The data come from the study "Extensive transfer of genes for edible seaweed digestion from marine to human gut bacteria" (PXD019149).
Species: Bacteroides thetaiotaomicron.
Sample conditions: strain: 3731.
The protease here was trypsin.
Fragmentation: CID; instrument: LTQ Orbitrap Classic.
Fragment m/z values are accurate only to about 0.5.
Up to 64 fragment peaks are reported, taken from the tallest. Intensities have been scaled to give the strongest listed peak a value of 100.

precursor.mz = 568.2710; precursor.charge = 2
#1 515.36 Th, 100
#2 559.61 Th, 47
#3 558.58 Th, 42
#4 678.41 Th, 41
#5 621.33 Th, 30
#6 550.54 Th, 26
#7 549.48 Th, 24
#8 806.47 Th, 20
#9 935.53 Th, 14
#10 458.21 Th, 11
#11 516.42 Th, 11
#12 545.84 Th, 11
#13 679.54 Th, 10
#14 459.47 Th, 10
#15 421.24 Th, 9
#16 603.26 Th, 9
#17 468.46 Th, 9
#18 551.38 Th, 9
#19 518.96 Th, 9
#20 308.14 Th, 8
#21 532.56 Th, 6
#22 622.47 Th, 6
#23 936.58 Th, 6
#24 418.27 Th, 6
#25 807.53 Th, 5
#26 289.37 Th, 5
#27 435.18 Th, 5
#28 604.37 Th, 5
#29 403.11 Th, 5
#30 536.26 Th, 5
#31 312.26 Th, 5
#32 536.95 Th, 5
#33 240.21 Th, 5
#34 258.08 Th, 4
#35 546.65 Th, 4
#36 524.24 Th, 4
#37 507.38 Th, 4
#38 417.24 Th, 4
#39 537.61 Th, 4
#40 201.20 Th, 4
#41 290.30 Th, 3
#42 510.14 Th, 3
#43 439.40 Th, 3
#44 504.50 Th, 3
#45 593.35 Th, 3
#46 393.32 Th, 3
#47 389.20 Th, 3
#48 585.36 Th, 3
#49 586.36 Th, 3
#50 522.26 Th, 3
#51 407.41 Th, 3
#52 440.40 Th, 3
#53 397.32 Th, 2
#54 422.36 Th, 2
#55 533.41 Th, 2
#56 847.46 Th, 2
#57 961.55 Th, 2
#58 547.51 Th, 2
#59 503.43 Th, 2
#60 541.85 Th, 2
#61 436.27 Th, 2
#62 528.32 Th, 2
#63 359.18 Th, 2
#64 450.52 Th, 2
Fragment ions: 289.37 -> y2+; 418.27 -> y3+; 515.36 -> y4+; 678.41 -> y5+; 806.47 -> y6+; 935.53 -> y7+; 468.46 -> y7++; 518.96 -> y8++; 201.20 -> b2+; 458.21 -> b4+; 621.33 -> b5+; 847.46 -> b7+; 961.55 -> b8+; 459.47 -> y7-H2O++; 312.26 -> b3-H2O+; 603.26 -> b5-H2O+; 593.35 -> a5+; 559.61 -> parent-H2O++; 516.42 -> y4+ iso1; 622.47 -> b5+ iso1; 679.54 -> y5+ iso1; 807.53 -> y6+ iso1; 936.58 -> y7+ iso1
Best candidate: VTEQYPENR
Certainty: high
Molecular formula: C48H74N14O18
Precursor mass error: -2.7 ppm
Explained intensity: 60%
Bond coverage: 8 of 8
Order not shown by the fragments: none